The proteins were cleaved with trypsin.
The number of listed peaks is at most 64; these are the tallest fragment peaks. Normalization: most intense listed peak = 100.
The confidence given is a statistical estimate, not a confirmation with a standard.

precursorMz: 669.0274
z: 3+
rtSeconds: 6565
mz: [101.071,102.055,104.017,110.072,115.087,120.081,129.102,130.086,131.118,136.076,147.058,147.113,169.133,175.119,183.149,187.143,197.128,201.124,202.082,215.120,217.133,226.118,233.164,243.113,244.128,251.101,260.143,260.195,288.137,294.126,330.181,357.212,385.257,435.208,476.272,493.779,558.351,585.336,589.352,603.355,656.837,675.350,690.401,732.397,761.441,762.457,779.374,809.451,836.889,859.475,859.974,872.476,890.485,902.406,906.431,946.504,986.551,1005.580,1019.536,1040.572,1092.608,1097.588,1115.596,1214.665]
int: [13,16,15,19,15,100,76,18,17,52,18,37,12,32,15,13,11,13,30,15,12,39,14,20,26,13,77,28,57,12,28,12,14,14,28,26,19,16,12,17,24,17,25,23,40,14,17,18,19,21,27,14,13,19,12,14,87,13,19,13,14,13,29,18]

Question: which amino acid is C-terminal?
Lysine, K.

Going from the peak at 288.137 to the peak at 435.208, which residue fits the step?
For a gap of 147.071, the match is phenylalanine (F), with residue mass 147.068.

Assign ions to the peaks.
y1 +K at 147.113; y2 +I at 260.195; y4 +SE at 476.272; y5 +I at 589.352; y6 +T at 690.401; y7 +A at 761.441; y9 +PQ at 986.551; y9(2+) at 493.779; y10 +E at 1115.596; y11 +V at 1214.665; y15(2+) at 859.475; y16(2+) +C[Propionamide] at 946.504; b2 +LC[Propionamide] at 288.137; b3 +F at 435.208; b7 at 890.485; b8 +E at 1019.536; y1-H2O at 129.102; y1-NH3 at 130.086; y10-H2O at 1097.588; b7-H2O at 872.476; a2 at 260.143; internal IS at 201.124; internal PQ at 226.118; internal DK at 244.128; internal LDK at 357.212; imm(Q) at 101.071; imm(E) at 102.055; imm(F) at 120.081; y15(2+) isotope at 859.974

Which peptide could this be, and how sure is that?
#1 LC[Propionamide]FLDKVEPQATISEIK, 0.90

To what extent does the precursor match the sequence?
The calculated m/z comes out at 669.0273, for an error of +0.1 ppm.

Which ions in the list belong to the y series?
y1, y2, y4, y5, y6, y7, y9, y10, y11, y15 and y16.

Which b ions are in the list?
b2, b3, b7 and b8.

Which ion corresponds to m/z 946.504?
The ion y16(2+) gives the peak at m/z 946.504; it corresponds to the last 16 residues (CFLDKVEPQATISEIK), charge 2+.